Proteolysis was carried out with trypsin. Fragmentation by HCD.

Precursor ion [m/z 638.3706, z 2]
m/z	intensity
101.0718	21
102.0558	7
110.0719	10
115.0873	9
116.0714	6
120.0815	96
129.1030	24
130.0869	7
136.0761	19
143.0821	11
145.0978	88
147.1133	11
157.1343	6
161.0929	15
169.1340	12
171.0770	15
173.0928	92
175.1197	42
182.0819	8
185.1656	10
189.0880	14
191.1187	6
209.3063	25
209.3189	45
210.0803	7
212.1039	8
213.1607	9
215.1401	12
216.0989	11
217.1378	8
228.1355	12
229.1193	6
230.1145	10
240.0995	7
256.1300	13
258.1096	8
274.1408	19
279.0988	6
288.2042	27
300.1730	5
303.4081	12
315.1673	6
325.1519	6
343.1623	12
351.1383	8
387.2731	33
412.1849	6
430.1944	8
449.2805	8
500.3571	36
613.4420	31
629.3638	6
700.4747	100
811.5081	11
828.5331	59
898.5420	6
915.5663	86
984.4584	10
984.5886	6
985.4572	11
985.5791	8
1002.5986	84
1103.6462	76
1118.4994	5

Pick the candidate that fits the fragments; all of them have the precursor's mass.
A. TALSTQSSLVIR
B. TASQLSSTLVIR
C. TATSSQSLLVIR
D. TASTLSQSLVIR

C - TATSSQSLLVIR. Count the b and y ions that match: 6 for A, 6 for B, 12 for C and 7 for D.

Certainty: 99%
Assigned peaks:
- y1, 175.1197
- y2, 288.2042
- y3, 387.2731
- y4, 500.3571
- y5, 613.4420
- y6, 700.4747
- y7, 828.5331
- y8, 915.5663
- y9, 1002.5986
- y10, 1103.6462
- b2, 173.0928
- b3, 274.1408
- y7-NH3, 811.5081
- y8-NH3, 898.5420
- y8-H2O^2, 449.2805
- y9-H2O, 984.5886
- y9-NH3, 985.5791
- b3-H2O, 256.1300
- b4-H2O, 343.1623
- b5-H2O, 430.1944
- a2, 145.0978
- precursor-H2O^2, 629.3638
- int(TS-CO), 161.0929
- int(TS-H2O), 171.0770
- int(LV-CO), 185.1656
- int(TS), 189.0880
- int(LV), 213.1607
- int(SQ), 216.0989
- imm. Q, 101.0718